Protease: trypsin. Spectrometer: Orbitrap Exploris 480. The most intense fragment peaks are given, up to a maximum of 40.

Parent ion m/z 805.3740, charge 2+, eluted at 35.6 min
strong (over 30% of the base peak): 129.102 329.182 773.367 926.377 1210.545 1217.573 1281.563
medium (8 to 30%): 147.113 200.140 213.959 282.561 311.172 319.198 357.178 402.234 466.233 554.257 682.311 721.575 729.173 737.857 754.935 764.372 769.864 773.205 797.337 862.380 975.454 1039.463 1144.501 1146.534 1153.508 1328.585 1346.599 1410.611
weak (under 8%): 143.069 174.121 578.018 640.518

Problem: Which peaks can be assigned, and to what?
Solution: y1-18 = 129.102, y1 = 147.113, b2 = 200.140, b3-18 = 311.172, y3 = 319.198, b3 = 329.182, int. NLE = 357.178, y4-64 = 402.234, y4 = 466.233, b6-17 = 554.257, y6 = 682.311, y14-64^2 = 737.857, y14^2 = 769.864, y7 = 797.337, y8-64 = 862.380, y8 = 926.377, y9 = 1039.463, b11 = 1144.501, y11-64 = 1146.534, y10 = 1153.508, y12-64 = 1217.573, y12 = 1281.563, y13 = 1410.611

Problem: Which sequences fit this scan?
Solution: AKEAGNLEDSEM[Oxidation]TAK (99%)

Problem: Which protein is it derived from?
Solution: Small ribosomal subunit protein mS43 (MRP1, P10662), residues 231 to 245.

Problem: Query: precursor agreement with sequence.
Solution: The m/z calculates to 805.3723, so the error is +2.1 ppm.

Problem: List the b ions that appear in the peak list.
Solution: b2, b3 and b11.